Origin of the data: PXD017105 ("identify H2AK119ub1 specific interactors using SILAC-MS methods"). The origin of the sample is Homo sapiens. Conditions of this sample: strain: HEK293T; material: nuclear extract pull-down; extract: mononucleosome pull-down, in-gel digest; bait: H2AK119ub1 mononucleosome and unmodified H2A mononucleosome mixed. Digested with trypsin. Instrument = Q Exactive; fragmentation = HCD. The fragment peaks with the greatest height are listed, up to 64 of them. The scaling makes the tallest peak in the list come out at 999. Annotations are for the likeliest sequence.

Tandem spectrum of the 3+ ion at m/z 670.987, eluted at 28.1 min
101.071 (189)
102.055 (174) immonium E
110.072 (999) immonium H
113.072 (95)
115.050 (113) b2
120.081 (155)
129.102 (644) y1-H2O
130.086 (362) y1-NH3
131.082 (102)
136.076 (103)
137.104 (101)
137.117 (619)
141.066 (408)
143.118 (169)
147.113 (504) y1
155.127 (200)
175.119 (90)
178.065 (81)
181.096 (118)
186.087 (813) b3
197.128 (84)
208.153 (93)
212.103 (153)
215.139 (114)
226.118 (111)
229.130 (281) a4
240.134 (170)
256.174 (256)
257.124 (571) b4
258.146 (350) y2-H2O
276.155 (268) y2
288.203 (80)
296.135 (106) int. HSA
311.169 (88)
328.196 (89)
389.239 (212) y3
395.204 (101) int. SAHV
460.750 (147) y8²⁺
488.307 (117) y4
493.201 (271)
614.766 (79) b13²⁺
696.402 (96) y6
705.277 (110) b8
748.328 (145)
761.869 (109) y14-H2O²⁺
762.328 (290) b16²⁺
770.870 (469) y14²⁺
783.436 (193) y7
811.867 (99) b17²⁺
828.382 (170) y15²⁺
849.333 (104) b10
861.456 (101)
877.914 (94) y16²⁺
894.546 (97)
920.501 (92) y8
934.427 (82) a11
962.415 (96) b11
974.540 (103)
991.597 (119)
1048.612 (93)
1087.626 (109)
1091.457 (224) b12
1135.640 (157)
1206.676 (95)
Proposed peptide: GGAAVDPDSGLEHSAHVLEK with a sodium ion in place of a proton (+21.982 Da) (unlocalised) (confidence 90%)
Protein: Poly [ADP-ribose] polymerase 1 (PARP1, P09874); Location: 529-548; Taxon: Homo sapiens; Measured neutral mass: 2009.939 Da